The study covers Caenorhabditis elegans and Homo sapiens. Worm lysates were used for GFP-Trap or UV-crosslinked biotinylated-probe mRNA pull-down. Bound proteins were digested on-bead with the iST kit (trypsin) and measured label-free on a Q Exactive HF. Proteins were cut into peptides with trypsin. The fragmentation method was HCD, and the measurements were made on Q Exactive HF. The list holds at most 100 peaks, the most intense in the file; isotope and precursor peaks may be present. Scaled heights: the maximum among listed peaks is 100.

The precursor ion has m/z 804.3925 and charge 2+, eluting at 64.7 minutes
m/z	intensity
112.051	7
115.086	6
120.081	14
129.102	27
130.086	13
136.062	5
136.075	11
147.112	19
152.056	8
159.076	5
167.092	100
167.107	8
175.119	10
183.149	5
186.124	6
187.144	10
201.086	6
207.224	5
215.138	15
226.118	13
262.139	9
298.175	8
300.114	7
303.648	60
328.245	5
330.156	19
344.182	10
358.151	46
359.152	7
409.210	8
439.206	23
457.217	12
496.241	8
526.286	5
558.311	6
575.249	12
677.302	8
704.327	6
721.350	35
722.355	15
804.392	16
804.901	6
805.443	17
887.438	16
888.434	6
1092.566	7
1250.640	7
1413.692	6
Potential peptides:
1. H(+57.02)YVYGPLPQSFDK	fairly high, 85%
2. (+57.02)-HYVYGPLPQSFDK	very low, 5%
Mods: carbamidomethylation on H1 | Formula: C76H106N18O21 | Organism: Homo sapiens | Residues whose order the peaks leave open: Y4-G5, P6-L7, P8-Q9
Fragment ions under the best match: 120.08 [immonium F]; 129.10 [y1-H2O]; 130.09 [y1-NH3]; 136.08 [immonium Y]; 147.11 [y1]; 167.09 [a1]; 226.12 [int(PQ)]; 262.14 [y2]; 330.16 [a2]; 358.15 [b2]; 359.15 [b2 iso1]; 409.21 [y3]; 439.21 [b3-H2O]; 457.22 [b3]; 496.24 [y4]; 677.30 [b5]; 704.33 [y6-NH3]; 721.35 [y6]; 722.36 [y6 iso1]; 804.39 [precursor++]; 804.90 [precursor++ iso1]; 887.44 [b7]; 888.43 [b7 iso1]; 1250.64 [y11]; 1413.69 [y12]